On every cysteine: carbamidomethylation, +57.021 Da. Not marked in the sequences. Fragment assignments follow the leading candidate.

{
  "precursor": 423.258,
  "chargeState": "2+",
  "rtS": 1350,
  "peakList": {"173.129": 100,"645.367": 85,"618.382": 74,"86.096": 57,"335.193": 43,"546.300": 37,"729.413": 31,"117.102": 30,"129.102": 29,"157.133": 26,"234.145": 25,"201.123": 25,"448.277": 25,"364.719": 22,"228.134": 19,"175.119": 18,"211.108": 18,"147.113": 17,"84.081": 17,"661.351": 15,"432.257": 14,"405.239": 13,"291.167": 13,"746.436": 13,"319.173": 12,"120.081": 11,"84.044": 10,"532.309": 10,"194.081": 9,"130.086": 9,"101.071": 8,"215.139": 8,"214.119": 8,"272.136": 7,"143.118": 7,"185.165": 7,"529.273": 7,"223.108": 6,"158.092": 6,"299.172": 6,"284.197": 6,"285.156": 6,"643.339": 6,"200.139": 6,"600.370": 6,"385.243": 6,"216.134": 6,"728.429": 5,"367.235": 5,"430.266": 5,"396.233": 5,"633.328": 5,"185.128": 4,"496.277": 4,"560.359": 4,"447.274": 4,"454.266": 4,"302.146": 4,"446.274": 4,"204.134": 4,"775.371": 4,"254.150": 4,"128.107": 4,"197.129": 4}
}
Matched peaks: y1 at 147.113; y2 at 234.145; y3 at 335.193; y4 at 448.277; y6 at 618.382; y7 at 746.436; b2 at 228.134; b3 at 285.156; y1-H2O at 129.102; y1-NH3 at 130.086; y2-H2O at 216.134; y4-H2O at 430.266; y6-H2O at 600.370; y7-H2O at 728.429; y7-NH3 at 729.413; y7-H2O++ at 364.719; b2-NH3 at 211.108; a2 at 200.139; internal GIL at 284.197; internal QGI at 299.172; internal GILT at 385.243; imm(Q-NH3) at 84.044; imm(K-NH3) at 84.081; imm(L/I) at 86.096; imm(Q) at 101.071
Leading candidate: VQGILTSK (confidence 99%)
Chemical formula: C37H68N10O12; Intensity explained: 46%; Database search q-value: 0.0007; Protein: CBS domain-containing protein cbscbspb3 (KIW84_051893, A0A9D4WL89); Protein positions: 243-250; Protein's organism: Pisum sativum
Likely also present: TVVNISGR (2+, m/z 423.25): y1 at 175.119; b2 at 201.123; y3 at 319.173; y4 at 432.257; y5 at 546.300; y6 at 645.367

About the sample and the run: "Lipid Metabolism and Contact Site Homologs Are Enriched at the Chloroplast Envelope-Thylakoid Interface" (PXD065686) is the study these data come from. The sample under study is from Lathyrus oleraceus. The sample: material: chloroplast membrane fraction; extract: sucrose gradient membrane fraction, in-gel tryptic digest. The protein sample was treated with trypsin for digestion. Analysis was carried out on Orbitrap Eclipse.